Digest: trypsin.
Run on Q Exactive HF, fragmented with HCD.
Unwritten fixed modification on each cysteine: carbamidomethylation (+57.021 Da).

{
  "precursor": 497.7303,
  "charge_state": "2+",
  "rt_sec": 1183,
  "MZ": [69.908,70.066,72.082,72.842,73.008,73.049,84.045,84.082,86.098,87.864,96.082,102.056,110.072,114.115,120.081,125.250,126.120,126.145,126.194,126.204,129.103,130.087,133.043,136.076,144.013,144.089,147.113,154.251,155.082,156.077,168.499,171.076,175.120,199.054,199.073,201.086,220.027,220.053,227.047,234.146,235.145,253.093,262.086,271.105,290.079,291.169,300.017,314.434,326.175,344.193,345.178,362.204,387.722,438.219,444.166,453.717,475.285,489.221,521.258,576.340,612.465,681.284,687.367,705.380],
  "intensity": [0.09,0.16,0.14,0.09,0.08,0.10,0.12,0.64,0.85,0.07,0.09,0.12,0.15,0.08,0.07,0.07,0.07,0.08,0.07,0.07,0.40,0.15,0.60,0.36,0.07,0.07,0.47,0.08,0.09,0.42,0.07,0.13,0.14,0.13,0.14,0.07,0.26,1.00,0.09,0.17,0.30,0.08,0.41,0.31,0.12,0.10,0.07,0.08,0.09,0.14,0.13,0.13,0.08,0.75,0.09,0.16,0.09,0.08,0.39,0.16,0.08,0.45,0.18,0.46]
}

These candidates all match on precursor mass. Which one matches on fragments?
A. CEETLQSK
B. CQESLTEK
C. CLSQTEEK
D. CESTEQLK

CEETLQSK, choice A. Compare the matched b and y ions: 7 for A, 1 for B, 2 for C and 3 for D.

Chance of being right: 99%
What each peak is: 147.113 y(1), 234.146 y(2), 362.204 y(3), 475.285 y(4), 576.340 y(5), 705.380 y(6), 290.079 b(2), 129.103 y(1)-H2O, 130.087 y(1)-NH3, 344.193 y(3)-H2O, 345.178 y(3)-NH3, 687.367 y(6)-H2O, 133.043 a(1), 262.086 a(2), 489.221 parent-NH3++, 84.045 E-H2O immonium, 84.082 K-NH3 immonium, 86.098 L/I immonium, 102.056 E immonium